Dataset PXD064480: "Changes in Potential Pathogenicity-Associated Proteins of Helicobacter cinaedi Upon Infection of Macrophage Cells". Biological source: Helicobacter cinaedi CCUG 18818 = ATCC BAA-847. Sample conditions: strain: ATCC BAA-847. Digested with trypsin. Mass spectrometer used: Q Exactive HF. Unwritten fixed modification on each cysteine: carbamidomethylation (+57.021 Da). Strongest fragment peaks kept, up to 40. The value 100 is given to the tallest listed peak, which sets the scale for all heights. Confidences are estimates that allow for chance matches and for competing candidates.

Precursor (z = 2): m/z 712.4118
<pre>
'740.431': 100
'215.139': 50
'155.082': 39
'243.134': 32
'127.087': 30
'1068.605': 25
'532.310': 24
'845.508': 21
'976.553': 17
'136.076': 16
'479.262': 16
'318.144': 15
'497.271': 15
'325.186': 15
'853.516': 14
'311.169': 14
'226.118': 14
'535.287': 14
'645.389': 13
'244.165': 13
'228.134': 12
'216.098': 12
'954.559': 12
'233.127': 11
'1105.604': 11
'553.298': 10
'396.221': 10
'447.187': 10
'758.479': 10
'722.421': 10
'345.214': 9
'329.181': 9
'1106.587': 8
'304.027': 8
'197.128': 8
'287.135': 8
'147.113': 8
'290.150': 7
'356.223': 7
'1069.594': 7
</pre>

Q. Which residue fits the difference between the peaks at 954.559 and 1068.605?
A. A residue mass of 114.043, that of asparagine (N), matches the observed gap of 114.046.

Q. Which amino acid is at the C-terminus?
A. Lysine (K).

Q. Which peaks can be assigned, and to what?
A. y1 at 147.113; y2 at 244.165; y3 at 345.214; y7 at 740.431; y8 at 853.516; y9 at 954.559; y10 at 1068.605; b2 at 243.134; y7-18 at 722.421; b5-18 at 553.298; a2 at 215.139; internal NT at 216.098; internal PQ at 226.118; internal IN at 228.134; internal INT-18 at 311.169; internal PQV at 325.186; internal INT at 329.181; internal PQVAT at 497.271

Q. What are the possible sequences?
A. ELINTIPQVATPK 0.99
Further peaks fit a co-eluting peptide: GPYEMSLIGTQVK, charge 2, m/z 711.87; its peaks: b2 at 155.082; b3 at 318.144; b4 at 447.187; y5 at 532.310; y6 at 645.389; y7 at 758.479; y8 at 845.508; y9 at 976.553